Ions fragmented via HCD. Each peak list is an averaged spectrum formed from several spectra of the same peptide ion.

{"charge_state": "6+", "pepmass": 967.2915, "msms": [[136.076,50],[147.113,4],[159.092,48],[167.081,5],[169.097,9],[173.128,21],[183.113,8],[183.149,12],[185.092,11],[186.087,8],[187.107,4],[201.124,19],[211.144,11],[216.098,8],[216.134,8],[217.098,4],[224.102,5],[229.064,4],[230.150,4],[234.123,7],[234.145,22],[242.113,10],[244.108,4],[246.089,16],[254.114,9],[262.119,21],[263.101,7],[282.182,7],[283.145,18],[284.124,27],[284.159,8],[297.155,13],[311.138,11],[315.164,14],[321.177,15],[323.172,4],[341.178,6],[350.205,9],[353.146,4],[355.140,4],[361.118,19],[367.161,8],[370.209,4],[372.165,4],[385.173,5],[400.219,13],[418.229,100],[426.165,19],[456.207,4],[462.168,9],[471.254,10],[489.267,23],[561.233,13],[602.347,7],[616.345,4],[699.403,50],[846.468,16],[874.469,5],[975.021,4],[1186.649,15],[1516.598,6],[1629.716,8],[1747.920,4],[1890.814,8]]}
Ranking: {"VTNMDPADTATYYC(cam)ARDMIFNFYFDVWGQGTTVTVSSASTKGPSVFPLAPSSK": 0.90}
Modified residues: carbamidomethylation on C14
Molecular formula: C260H385N63O82S3
Share of listed intensity explained: 92%
Bond coverage: 13 of 52
Residues whose order the peaks leave open: V1-T2, M4-D5, P6-V35, S36-K41, G42-V45
Labelled peaks:
418.229  y4
136.076  imm. Y
699.403  y7
159.092  imm. W
284.124  internal-DPA
489.267  y5
234.145  y2
262.119  internal-FN
173.128  a2
426.165  internal-YFD
361.118  internal-NMD
201.124  b2
283.145  internal-FY-CO
846.468  y8
246.089  internal-NM
1186.649  y12
321.177  y3
315.164  b3
400.219  y4-H2O
297.155  b3-H2O
561.233  b5
183.149  internal-PL-CO
311.138  internal-FY
211.144  internal-PL
185.092  internal-PS
242.113  internal-GPS
471.254  y5-H2O
462.168  internal-TNMD
169.097  internal-PA
350.205  y7^2
216.134  y2-H2O
183.113  b2-H2O
284.159  internal-PSV
216.098  internal-TN
186.087  internal-GQ
234.123  internal-FN-CO
282.182  internal-PLA
263.101  internal-FD
602.347  y6
341.178  internal-GPSV
385.173  internal-PADT
874.469  y18^2
167.081  internal-PS-H2O
224.102  internal-GPS-H2O
372.165  internal-WGQ
370.209  internal-KGPS
187.107  internal-VS
230.150  internal-TK
1747.920  y18
244.108  internal-WG
456.207  internal-PADTA
147.113  y1